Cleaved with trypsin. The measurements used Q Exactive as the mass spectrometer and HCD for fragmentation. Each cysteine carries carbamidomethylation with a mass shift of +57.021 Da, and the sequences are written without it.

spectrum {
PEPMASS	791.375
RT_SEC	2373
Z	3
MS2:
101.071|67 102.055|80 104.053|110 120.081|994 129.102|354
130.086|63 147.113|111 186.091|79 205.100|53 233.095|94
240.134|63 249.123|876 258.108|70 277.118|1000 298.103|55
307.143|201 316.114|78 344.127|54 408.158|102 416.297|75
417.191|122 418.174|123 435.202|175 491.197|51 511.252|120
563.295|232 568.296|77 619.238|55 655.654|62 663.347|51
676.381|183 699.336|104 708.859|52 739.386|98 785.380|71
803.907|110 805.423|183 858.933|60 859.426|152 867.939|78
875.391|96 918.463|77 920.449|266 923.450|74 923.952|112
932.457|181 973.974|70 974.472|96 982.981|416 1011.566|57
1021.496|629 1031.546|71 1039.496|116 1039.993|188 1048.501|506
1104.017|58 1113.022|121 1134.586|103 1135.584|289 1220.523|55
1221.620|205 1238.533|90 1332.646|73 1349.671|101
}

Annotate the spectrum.
147.113 is y1 +K; 307.143 is y2 +C; 435.202 is y3 +Q; 563.295 is y4 +K; 676.381 is y5 +L; 805.423 is y6 +E; 920.449 is y7 +D; 1021.496 is y8 +T; 511.252 is y8(2+); 1134.586 is y9 +I; 1221.620 is y10 +S; 1349.671 is y11 +Q; 739.386 is y12(2+) +K; 803.907 is y13(2+) +E; 867.939 is y14(2+) +Q; 932.457 is y15(2+) +E; 982.981 is y16(2+) +T; 655.654 is y16(3+); 1048.501 is y17(2+) +M; 699.336 is y17(3+); 1113.022 is y18(2+) +E; 277.118 is b2 +FE; 408.158 is b3 +M; 1238.533 is b10; 129.102 is y1-H2O; 130.086 is y1-NH3; 417.191 is y3-H2O; 418.174 is y3-NH3; 1332.646 is y11-NH3; 858.933 is y14-H2O(2+); 859.426 is y14-NH3(2+); 923.450 is y15-H2O(2+); 923.952 is y15-NH3(2+); 973.974 is y16-H2O(2+); 974.472 is y16-NH3(2+); 1039.496 is y17-H2O(2+); 1039.993 is y17-NH3(2+); 1104.017 is y18-H2O(2+); 491.197 is b4-H2O; 1220.523 is b10-H2O; 249.123 is a2; 205.100 is internal MT-CO; 233.095 is internal MT; 258.108 is internal EQ; 101.071 is immonium Q; 102.055 is immonium E; 104.053 is immonium M; 120.081 is immonium F

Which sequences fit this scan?
FEMTEQEKQSITDELKQCK - high, 99%